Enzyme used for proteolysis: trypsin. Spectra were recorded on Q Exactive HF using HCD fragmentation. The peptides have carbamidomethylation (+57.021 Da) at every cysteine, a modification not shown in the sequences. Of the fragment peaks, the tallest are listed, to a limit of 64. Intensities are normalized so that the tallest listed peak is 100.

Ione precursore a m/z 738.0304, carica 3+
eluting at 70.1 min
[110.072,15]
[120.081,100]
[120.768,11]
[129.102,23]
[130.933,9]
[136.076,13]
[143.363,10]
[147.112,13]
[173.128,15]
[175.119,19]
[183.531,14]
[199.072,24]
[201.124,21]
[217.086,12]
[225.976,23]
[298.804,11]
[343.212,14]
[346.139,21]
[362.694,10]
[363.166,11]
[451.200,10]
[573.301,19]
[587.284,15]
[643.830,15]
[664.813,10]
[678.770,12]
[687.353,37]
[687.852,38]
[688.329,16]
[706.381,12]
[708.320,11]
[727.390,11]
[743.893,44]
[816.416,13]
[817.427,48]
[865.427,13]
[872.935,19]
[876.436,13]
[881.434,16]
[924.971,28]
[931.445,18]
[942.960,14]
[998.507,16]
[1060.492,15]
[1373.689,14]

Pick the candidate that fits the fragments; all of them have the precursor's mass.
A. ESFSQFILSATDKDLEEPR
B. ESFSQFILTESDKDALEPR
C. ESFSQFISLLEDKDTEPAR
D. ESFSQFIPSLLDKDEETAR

C, that is, ESFSQFISLLEDKDTEPAR.

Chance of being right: 99%
Marked peaks: 120.081 imm F | 817.427 y_14++ | 743.893 y_13++ | 687.852 y_12++ isotope | 687.353 y_12++ | 924.971 y_16++ | 199.072 b_2-H2O+ | 346.139 b_3-H2O+ | 201.124 internal-IS | 573.301 y_5+ | 872.935 y_15-NH3++ | 175.119 y_1+ | 931.445 y_8+ | 998.507 y_17++ | 688.329 y_6+ | 1060.492 y_9+ | 643.830 y_11++ | 173.128 internal-IS-CO | 587.284 y_10++ | 1373.689 y_12+ | 343.212 y_3+ | 816.416 y_7+ | 217.086 b_2+ | 363.166 internal-FSQ